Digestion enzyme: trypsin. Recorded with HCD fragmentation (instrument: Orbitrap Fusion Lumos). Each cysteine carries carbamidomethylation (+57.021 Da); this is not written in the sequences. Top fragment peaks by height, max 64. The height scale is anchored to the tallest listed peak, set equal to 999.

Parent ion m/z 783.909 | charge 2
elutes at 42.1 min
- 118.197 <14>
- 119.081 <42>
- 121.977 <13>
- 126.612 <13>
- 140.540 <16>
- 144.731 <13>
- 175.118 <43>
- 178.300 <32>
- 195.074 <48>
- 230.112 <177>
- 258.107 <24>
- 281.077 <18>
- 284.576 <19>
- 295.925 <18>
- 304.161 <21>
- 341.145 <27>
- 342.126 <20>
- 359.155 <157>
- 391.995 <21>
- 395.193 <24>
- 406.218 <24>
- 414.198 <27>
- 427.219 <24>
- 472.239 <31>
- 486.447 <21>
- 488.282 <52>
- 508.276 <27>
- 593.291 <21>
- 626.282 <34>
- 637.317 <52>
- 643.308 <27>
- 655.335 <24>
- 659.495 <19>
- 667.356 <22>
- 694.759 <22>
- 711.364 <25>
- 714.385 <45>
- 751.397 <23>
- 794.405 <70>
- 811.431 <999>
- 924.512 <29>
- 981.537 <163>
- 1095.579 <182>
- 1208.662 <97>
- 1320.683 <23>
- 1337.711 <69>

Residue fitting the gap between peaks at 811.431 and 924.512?
Taking the difference yields 113.081, in agreement with leucine or isoleucine (L/I), residue mass 113.084.

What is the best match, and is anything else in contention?
- TQELNGIPPEAIER (confidence 99%)

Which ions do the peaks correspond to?
ion	m/z
y_1	175.118
b_2	230.112
int. QE	258.107
y_2	304.161
b_3-18	341.145
b_3-17	342.126
b_3	359.155
int. PPEA	395.193
y_7^2	406.218
int. ELNG	414.198
b_4	472.239
y_4	488.282
int. PPEAI	508.276
b_6-17	626.282
int. PPEAIE	637.317
b_6	643.308
y_6	714.385
y_7-17	794.405
y_7	811.431
y_8	924.512
y_9	981.537
y_10	1095.579
y_11	1208.662
y_12-17	1320.683
y_12	1337.711

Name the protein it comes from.
non-specific serine/threonine protein kinase (Os03g0841800, Q0DLX0), residues 394 to 407.

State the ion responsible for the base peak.
m/z 811.431 is y_7: the last 7 residues (PPEAIER), charge 1+.